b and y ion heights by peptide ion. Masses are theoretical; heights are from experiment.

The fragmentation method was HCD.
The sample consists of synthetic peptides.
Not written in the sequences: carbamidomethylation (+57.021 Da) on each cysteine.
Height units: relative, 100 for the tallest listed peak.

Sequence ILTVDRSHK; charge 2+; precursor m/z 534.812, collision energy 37
[147.113] 32.01 [y1], [227.175] 26.00 [b2], [284.172] 5.00 [y2],
[328.223] 4.00 [b3], [371.204] 7.00 [y3], [421.728] 13.00 [y7++],
[478.270] 12.00 [y8++], [527.305] 14.00 [y4], [642.332] 14.00 [y5],
[741.400] 27.00 [y6], [842.448] 100.00 [y7], [922.510] 8.00 [b8],
[955.532] 23.00 [y8]

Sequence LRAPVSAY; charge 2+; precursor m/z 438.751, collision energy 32
[182.081] 100.00 [y1], [219.645] 1.00 [b4++], [253.118] 13.00 [y2],
[270.192] 6.00 [b2], [312.695] 3.00 [b6++], [341.230] 8.00 [b3],
[438.282] 2.00 [b4], [439.219] 2.00 [y4], [537.351] 18.99 [b5],
[624.383] 36.01 [b6], [695.420] 35.01 [b7]

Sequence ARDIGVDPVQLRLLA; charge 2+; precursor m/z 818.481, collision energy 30
[203.139] 1.00 [y2], [228.146] 3.00 [b2], [343.172] 8.00 [b3],
[456.257] 1.00 [b4], [472.324] 2.00 [y4], [526.280] 1.00 [b10++],
[612.346] 2.00 [b6], [660.873] 6.00 [b12++], [713.467] 1.00 [y6],
[717.415] 3.00 [b13++], [727.373] 100.00 [b7], [773.957] 6.00 [b14++],
[782.962] 8.00 [y14++], [909.588] 89.01 [y8], [923.495] 3.00 [b9],
[1024.615] 3.00 [y9], [1051.553] 2.00 [b10], [1180.705] 3.00 [y11],
[1293.789] 4.00 [y12], [1408.816] 3.00 [y13]

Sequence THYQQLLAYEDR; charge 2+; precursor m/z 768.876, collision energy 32
[175.119] 21.00 [y1], [239.114] 100.00 [b2], [290.146] 13.00 [y2],
[402.177] 37.99 [b3], [419.188] 6.00 [y3], [530.236] 8.00 [b4],
[582.252] 9.00 [y4], [653.289] 18.99 [y5], [658.294] 8.00 [b5],
[718.352] 18.01 [y11++], [766.373] 23.00 [y6], [771.378] 7.00 [b6],
[879.457] 21.00 [y7], [884.462] 3.00 [b7], [955.500] 3.00 [b8],
[1007.516] 25.00 [y8], [1118.563] 11.00 [b9], [1135.574] 39.99 [y9],
[1298.638] 81.98 [y10]

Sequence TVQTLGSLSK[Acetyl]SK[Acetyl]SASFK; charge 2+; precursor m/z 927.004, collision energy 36
[147.113] 36.01 [y1], [201.123] 50.00 [b2], [294.181] 30.00 [y2],
[329.182] 48.00 [b3], [381.213] 41.99 [y3], [430.230] 38.99 [b4],
[452.250] 31.01 [y4], [539.282] 70.02 [y5], [709.388] 47.00 [y6],
[796.420] 77.98 [y7], [966.525] 37.99 [y8], [1053.557] 91.99 [y9],
[1166.642] 25.00 [y10], [1253.674] 34.01 [y11], [1310.695] 100.00 [y12],
[1423.779] 32.01 [y13], [1524.827] 11.00 [y14]

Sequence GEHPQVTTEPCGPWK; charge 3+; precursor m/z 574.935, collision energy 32
[147.113] 10.00 [y1], [187.071] 2.00 [b2], [275.124] 2.00 [b5++],
[324.130] 11.00 [b3], [324.659] 1.00 [b6++], [333.192] 3.00 [y2],
[372.679] 39.99 [y6++], [375.182] 6.00 [b7++], [421.183] 1.00 [b4],
[425.706] 1.00 [b8++], [430.245] 9.00 [y3], [487.266] 22.00 [y4],
[549.242] 17.00 [b5], [647.297] 16.00 [y5], [648.310] 23.00 [b6],
[744.350] 100.00 [y6], [749.358] 8.00 [b7], [833.388] 4.00 [y14++],
[850.405] 8.00 [b8], [873.392] 6.00 [y7], [974.440] 11.00 [y8],
[979.448] 10.00 [b9], [1075.488] 2.00 [y9], [1076.501] 1.00 [b10]

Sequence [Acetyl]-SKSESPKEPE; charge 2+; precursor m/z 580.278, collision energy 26
[148.060] 4.00 [y1], [245.113] 100.00 [y2], [258.145] 5.00 [b2],
[345.177] 5.00 [b3], [374.156] 4.00 [y3], [458.225] 5.00 [b8++],
[474.219] 7.00 [b4], [502.251] 2.00 [y4], [506.751] 13.00 [b9++],
[515.756] 15.00 [y9++], [561.251] 7.00 [b5], [599.304] 15.00 [y5],
[658.304] 8.00 [b6], [686.336] 11.00 [y6], [786.399] 10.00 [b7],
[815.378] 6.00 [y7], [902.410] 18.99 [y8], [915.442] 41.99 [b8]